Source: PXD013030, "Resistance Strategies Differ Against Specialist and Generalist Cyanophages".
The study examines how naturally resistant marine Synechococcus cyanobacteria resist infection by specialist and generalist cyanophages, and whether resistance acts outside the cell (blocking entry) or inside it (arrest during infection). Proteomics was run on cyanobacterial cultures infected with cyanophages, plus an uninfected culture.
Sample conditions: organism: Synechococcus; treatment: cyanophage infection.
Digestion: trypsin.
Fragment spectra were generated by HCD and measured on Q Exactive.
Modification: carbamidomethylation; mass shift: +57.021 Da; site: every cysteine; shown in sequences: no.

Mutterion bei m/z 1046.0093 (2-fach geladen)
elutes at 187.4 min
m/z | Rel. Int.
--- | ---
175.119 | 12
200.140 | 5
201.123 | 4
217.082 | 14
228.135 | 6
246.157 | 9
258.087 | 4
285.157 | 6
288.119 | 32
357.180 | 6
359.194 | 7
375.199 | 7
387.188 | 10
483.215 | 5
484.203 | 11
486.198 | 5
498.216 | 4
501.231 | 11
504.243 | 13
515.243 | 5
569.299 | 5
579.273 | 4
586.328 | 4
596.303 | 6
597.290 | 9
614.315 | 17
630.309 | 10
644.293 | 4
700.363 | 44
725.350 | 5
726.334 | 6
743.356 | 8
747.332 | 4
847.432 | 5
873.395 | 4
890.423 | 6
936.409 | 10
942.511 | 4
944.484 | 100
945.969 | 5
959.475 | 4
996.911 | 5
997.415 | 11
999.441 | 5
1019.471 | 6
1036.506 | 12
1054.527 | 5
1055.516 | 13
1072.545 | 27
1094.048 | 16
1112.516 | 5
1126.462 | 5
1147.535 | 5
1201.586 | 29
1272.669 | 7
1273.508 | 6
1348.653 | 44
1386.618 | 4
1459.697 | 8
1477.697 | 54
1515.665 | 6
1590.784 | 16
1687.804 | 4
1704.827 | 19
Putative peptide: SEAVNIEFEQPFPVEEAR
Match probability: 0.99
Alternative assignments: none
Mods: none; Calculated monoisotopic mass: 2089.9956 Da; Mass error: +4.0 ppm; Intensity explained: 78%; Cleavages seen: 15 of 17; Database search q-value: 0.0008; Neutral mass: 2090.004 Da; Order not fixed by the main ion series: S1-E2, P13-V14
Marked peaks:
y1 175.12
internal NI-CO 200.14
b2 217.08
internal NI 228.14
y2 246.16
internal AVN 285.16
b3 288.12
a4 359.19
y3 375.20
b4 387.19
b5-H2O 483.22
b5-NH3 484.20
b5 501.23
y4 504.24
b6-H2O 596.30
b6-NH3 597.29
b6 614.32
y6 700.36
b7-H2O 725.35
b7-NH3 726.33
b7 743.36
y7 847.43
b8-NH3 873.40
b8 890.42
y8 944.48
b9 1019.47
y9-H2O 1054.53
y9-NH3 1055.52
y9 1072.55
b10 1147.54
y10 1201.59
y11 1348.65
y12-H2O 1459.70
y12 1477.70
y13 1590.78
y14-NH3 1687.80
y14 1704.83